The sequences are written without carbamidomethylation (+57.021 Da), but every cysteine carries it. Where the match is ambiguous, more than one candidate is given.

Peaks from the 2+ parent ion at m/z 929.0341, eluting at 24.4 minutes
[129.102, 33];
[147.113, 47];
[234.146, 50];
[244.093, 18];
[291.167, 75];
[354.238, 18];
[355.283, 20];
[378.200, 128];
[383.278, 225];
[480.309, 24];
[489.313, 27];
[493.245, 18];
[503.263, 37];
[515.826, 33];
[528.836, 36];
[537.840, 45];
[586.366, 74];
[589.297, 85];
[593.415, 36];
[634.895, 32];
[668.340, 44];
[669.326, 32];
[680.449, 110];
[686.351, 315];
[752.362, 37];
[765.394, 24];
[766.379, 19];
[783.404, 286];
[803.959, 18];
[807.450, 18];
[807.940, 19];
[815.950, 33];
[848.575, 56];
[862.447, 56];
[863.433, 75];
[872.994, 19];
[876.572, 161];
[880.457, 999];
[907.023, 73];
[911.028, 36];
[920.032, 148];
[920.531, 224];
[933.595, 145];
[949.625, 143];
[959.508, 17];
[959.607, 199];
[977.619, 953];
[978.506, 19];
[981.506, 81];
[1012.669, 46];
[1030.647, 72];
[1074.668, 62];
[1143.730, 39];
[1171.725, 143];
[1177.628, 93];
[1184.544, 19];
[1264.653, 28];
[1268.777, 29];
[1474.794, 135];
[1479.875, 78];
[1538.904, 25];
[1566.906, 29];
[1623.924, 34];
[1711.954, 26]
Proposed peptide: LLRPLSPVTPPPPNSGSK
ID confidence: confident
PTMs: none | Elemental formula: C84H141N23O24 | Theoretical neutral mass: 1856.0520 Da | Error: +0.9 ppm | Explained intensity: 90% | Bond coverage: 13 of 17 | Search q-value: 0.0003 | Protein's organism: Homo sapiens | Measured neutral mass: 1856.054 Da
Peaks accounted for: y1-H2O 129.10, y1 147.11, y2 234.15, y3 291.17, a3 355.28, y4 378.20, b3 383.28, b9-H2O²⁺ 480.31, b9²⁺ 489.31, PPPNS internal 493.25, PPPPN internal 503.26, b10-H2O²⁺ 528.84, b10²⁺ 537.84, b11²⁺ 586.37, y6 589.30, b5 593.42, b12²⁺ 634.90, y7-H2O 668.34, y7-NH3 669.33, b6 680.45, y7 686.35, y8-H2O 765.39, y8-NH3 766.38, y8 783.40, b16-NH3²⁺ 803.96, y16²⁺ 815.95, a8 848.58, y9-H2O 862.45, y9-NH3 863.43, b8 876.57, y9 880.46, precursor-H2O²⁺ 920.03, precursor-NH3²⁺ 920.53, a9 949.63, b9-H2O 959.61, b9 977.62, y10 981.51, b10 1074.67, a11 1143.73, b11 1171.73, y12 1177.63, y13 1264.65, b12 1268.78, y15 1474.79, b14 1479.88, a15 1538.90, b15 1566.91, b16 1623.92

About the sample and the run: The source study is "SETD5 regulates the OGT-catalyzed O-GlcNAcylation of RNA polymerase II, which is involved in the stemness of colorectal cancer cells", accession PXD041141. The biological source of the sample is Homo sapiens. Conditions of this sample: strain: HEK293T; material: cells, anti-FLAG immunoprecipitate (SETD5 gel band); genotype: Flag-SETD5 and OGT overexpression; treatment: Thiamet-G (OGA inhibitor); extract: anti-FLAG immunoprecipitation, in-gel tryptic digest. The proteins were cleaved with trypsin. The spectra come from Orbitrap Fusion Lumos, and fragmentation was by HCD.